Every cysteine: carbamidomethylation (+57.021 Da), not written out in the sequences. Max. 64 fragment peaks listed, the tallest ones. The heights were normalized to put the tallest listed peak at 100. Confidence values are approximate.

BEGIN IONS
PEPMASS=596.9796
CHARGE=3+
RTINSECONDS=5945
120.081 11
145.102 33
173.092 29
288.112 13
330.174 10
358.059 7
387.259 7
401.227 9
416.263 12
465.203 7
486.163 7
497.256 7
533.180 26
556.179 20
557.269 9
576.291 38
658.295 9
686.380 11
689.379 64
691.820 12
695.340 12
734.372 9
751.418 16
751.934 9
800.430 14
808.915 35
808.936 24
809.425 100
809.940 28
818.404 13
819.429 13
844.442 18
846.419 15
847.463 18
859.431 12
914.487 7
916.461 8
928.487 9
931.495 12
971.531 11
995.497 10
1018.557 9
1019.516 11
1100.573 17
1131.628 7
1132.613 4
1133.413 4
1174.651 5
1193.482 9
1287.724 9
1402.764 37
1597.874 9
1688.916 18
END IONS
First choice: TADVDRLSLELCQLR
Chance of being right: 99%
Other possibilities: none in contention
Elemental formula: C74H129N23O26S | Mass error: -1.7 ppm | Intensity explained: 37% | Cleavages seen: 11 of 14 | From protein: C2 domain-containing protein (D915_005656, A0A4E0R8W6) | Protein positions: 1189-1203 | Protein's organism: Fasciola hepatica | Precursor neutral mass: 1787.917 Da
Fragment assignments:
m/z 173.092: b2
m/z 416.263: y3
m/z 576.291: y4
m/z 689.379: y5
m/z 751.418: y12^2
m/z 808.915: y13^2
m/z 818.404: y6
m/z 844.442: y14^2
m/z 914.487: y7-NH3
m/z 931.495: y7
m/z 971.531: b9
m/z 1100.573: b10
m/z 1131.628: y9
m/z 1287.724: y10
m/z 1402.764: y11

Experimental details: The sample under study is from Fasciola hepatica. The study characterises the protein cargo of extracellular vesicles released in vitro by adult Fasciola hepatica and isolated by a gravity flow dialysis method, comparing it with vesicles from differential centrifugation, and tests their immunomodulatory effects on murine dendritic cells. The deposited data are a shotgun proteomics identification of the gravity-flow vesicles. Extracellular vesicles from 5 h adult worm excretory-secretory culture, concentrated by gravity flow dialysis (1000 kDa) and 0.2 µm filtered; in-solution trypsin digestion, C18 stage tip, nanoLC-ESI-MS/MS on Orbitrap Fusion, Mascot/Scaffold search. Sample details: material: extracellular vesicles from excretory-secretory products; time: adult stage, 5 h culture; extract: gravity flow dialysis isolation. Proteolytic enzyme: trypsin.